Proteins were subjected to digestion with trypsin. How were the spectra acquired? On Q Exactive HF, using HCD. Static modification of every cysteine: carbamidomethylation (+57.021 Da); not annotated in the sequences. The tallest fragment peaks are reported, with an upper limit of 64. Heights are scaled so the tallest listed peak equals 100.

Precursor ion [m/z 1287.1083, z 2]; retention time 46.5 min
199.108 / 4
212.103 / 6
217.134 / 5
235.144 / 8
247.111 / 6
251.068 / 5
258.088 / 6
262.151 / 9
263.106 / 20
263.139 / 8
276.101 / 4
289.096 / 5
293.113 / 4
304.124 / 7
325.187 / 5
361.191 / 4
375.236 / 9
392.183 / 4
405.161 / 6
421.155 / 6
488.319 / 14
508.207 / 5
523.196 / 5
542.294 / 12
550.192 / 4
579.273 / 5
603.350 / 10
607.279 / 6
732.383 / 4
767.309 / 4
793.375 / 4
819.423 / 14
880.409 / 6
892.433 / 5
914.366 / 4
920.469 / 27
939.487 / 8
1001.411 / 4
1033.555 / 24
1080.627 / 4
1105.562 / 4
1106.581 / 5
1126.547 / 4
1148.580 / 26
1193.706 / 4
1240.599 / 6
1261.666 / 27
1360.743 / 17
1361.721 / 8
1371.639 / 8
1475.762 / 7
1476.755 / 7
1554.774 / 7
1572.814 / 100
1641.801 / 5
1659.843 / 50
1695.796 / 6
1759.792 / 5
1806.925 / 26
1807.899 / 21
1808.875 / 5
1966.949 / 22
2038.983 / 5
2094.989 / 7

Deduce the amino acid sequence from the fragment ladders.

From precursor m/z 1287.1083 and charge 2+, the neutral mass comes to 2572.202 Da.

y series read C-terminus first; origin at water plus a proton (19.018):
y2 262.151: +243.133 = possibly D + K, or R + S
y3 375.236: +113.085 = L/I
y4 488.319: +113.083 = L/I
y5 603.350: +115.031 = D
y6 732.383: +129.033 = E
y7 819.423: +87.040 = S
y8 920.469: +101.046 = T
y9 1033.555: +113.086 = L/I
y10 1148.580: +115.025 = D
y11 1261.666: +113.086 = L/I
y12 1360.743: +99.077 = V
y13 1475.762: +115.019 = D
y14 1572.814: +97.052 = P
y15 1659.843: +87.029 = S
y16 1806.925: +147.082 = F
y17 1966.949: +160.024 = C(+57.02)
y(n) 2094.989: +128.040 = possibly Q, or A + G
End of the y ladder to MH+: 478.22 = a gap that this step does not resolve

b series, reading in from the N-terminus, initial value a proton (1.007):
b2 263.139: +262.132 = possibly V + Y
b3 392.183: +129.044 = E
b(n) 607.279: +215.096 = possibly N + T, or Q + S
b(n) 767.309: +160.030 = C(+57.02)
b(n) 914.366: +147.057 = F
b(n) 1001.411: +87.045 = S

Across the two ladders, b 392.183 to the complement of y 2094.989: 87.04 = S

Partial sequence: [262.132]ES[128.040]CFSPDVLDLTSEDLL[243.133]. L = Leu or Ile.

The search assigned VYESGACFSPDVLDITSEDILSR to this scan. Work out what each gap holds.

- VY: calculated 262.132, observed 262.132
- GA: calculated 128.059, observed 128.040
- SR: calculated 243.133, observed 243.133
Peptide mass: 2572.200 Da (calculated).

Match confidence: 0.99
Identified fragments: 262.15 = y2 +SR | 375.24 = y3 +L | 488.32 = y4 +I | 603.35 = y5 +D | 732.38 = y6 +E | 819.42 = y7 +S | 920.47 = y8 +T | 1033.56 = y9 +I | 1148.58 = y10 +D | 1261.67 = y11 +L | 1360.74 = y12 +V | 1475.76 = y13 +D | 1572.81 = y14 +P | 1659.84 = y15 +S | 1806.93 = y16 +F | 1966.95 = y17 +C | 2094.99 = y19 +GA | 263.14 = b2 +VY | 392.18 = b3 +E | 607.28 = b6 +SGA | 767.31 = b7 +C | 914.37 = b8 +F | 1001.41 = b9 +S | 235.14 = a2 | 289.10 = int GAC | 293.11 = int YE | 1476.76 = y13 M+1